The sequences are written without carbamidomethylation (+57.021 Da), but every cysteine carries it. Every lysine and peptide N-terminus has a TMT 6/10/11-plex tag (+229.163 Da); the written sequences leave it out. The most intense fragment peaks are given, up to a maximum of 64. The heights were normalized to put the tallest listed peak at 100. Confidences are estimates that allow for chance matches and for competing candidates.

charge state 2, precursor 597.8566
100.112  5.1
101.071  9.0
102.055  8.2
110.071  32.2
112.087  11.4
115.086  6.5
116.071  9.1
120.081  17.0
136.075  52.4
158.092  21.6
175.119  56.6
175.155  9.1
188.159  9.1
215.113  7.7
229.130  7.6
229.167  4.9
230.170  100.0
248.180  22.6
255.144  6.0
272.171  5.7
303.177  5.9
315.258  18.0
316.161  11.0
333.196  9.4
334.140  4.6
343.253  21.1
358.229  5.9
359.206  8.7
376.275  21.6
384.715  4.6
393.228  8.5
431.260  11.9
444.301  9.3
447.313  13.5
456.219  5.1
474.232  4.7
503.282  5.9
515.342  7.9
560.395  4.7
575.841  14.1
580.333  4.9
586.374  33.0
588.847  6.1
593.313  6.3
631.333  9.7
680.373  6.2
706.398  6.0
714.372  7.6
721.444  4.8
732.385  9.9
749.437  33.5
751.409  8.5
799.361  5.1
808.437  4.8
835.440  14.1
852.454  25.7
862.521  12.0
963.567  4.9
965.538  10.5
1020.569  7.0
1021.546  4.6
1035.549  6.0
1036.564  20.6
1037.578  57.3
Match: LTAAYLTGR [99%]
Mods: only the fixed ones; Error: +1.3 ppm; Intensity explained: 50%; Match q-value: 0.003; Protein match: UvrABC system protein A (uvrA, A0A3T1CJX4); Location: 617-625; Peptide ends: one end was not made by the enzyme
Annotation:
175.12 y(1)
680.37 y(6)
751.41 y(7)
852.45 y(8)
343.25 b(1)
444.30 b(2)
515.34 b(3)
586.37 b(4)
749.44 b(5)
862.52 b(6)
963.57 b(7)
158.09 y(1)-NH3
215.11 y(2)-NH3
316.16 y(3)-NH3
315.26 a(1)
721.44 a(5)
588.85 precursor-H2O^2
112.09 imm. R-NH3
136.08 imm. Y
230.17 whole tag

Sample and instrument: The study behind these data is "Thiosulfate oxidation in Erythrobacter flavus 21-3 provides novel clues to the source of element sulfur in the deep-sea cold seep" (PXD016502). The sample is from Qipengyuania flava. Digest: trypsin. Tandem mass spectra were obtained on Q Exactive Plus by means of HCD fragmentation.